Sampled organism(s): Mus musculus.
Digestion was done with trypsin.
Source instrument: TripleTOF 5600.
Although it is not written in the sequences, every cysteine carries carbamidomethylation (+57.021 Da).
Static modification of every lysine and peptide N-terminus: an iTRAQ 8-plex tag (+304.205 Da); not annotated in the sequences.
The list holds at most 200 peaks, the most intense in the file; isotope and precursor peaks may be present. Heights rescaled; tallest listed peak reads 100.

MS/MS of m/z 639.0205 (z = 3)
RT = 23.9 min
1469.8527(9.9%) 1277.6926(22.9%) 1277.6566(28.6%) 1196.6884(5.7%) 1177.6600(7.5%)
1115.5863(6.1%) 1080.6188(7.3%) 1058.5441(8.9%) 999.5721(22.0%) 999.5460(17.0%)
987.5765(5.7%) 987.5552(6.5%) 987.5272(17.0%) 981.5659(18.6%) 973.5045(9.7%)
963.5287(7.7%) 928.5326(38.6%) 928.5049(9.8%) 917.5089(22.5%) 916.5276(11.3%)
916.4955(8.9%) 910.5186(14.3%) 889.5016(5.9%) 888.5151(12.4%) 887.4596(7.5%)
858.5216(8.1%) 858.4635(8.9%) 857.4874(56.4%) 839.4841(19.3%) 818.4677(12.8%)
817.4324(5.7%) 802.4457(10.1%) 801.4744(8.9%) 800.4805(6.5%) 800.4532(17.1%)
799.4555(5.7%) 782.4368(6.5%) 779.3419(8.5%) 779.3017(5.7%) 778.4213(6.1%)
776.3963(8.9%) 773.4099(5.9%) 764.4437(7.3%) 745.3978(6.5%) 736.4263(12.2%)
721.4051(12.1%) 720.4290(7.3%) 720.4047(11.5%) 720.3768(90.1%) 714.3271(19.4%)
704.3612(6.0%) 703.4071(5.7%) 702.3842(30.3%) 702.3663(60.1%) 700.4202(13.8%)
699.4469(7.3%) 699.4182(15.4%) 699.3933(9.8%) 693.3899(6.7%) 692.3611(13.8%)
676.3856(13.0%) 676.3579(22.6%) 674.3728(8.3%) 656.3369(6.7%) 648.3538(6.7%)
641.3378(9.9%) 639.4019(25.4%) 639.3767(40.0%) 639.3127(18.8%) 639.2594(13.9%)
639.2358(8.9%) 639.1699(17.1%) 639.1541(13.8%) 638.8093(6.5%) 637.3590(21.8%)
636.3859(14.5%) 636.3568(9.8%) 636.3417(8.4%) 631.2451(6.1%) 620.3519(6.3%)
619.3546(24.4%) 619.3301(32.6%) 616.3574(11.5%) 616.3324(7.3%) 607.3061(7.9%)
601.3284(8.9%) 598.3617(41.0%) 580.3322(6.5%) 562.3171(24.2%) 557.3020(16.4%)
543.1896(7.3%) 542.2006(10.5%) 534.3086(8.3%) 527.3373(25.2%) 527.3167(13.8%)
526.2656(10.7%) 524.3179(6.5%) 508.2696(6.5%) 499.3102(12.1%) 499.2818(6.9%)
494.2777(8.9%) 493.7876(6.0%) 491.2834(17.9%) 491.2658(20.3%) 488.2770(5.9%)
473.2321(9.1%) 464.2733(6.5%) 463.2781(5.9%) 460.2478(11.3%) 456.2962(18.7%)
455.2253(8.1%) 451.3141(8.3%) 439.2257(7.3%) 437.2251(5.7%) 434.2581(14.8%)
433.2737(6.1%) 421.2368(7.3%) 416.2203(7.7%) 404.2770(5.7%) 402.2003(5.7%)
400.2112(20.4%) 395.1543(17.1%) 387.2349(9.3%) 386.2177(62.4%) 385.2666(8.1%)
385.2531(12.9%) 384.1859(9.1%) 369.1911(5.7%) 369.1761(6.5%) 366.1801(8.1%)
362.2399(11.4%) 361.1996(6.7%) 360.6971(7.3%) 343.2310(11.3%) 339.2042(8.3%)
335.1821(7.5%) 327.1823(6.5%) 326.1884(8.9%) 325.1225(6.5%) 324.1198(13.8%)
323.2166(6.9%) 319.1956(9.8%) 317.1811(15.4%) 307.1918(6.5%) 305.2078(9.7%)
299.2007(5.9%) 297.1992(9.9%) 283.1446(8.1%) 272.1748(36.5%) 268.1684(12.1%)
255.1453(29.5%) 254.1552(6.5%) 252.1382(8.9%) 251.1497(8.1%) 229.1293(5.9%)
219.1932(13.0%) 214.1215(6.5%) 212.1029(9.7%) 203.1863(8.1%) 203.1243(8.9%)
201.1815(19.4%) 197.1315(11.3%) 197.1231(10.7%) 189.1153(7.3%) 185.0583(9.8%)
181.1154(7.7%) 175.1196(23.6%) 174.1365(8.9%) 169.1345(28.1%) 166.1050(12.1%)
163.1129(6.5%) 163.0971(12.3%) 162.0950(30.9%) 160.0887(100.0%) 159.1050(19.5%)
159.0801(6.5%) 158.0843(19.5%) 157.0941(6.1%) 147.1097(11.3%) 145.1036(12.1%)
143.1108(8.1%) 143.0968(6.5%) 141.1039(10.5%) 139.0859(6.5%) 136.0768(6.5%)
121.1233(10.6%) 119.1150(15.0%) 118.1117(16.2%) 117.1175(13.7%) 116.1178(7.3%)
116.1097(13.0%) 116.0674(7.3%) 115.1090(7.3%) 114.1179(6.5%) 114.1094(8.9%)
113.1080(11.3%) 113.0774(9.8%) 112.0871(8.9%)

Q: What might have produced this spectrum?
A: GEAGTPVAAGTTAAAIPR [99%]

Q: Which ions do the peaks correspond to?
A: 175.1196 is y1, 272.1748 is y2, 385.2531 is y3, 456.2962 is y4, 527.3373 is y5, 598.3617 is y6, 699.4182 is y7, 800.4532 is y8, 857.4874 is y9, 928.5326 is y10, 999.5460 is y11, 362.2399 is b1, 491.2834 is b2, 562.3171 is b3, 619.3301 is b4, 720.3768 is b5, 817.4324 is b6, 916.4955 is b7, 987.5272 is b8, 1115.5863 is b10, 255.1453 is y2-NH3, 839.4841 is y9-H2O, 910.5186 is y10-H2O, 981.5659 is y11-H2O, 1080.6188 is y12-H2O, 1177.6600 is y13-H2O, 601.3284 is b4-H2O, 702.3663 is b5-H2O, 463.2781 is a2, 888.5151 is a7, 214.1215 is internal AAA, 268.1684 is internal PVA, 339.2042 is internal PVAA, 112.0871 is R-NH3 immonium, 113.1080 is reporter, 114.1094 is reporter, 114.1179 is reporter, 115.1090 is reporter, 116.1097 is reporter, 116.1178 is reporter, 117.1175 is reporter, 118.1117 is reporter, 119.1150 is reporter, 700.4202 is y7 M+1

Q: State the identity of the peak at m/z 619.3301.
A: The m/z 619.3301 peak is b4, meaning the first 4 residues (GEAG), charge 1+.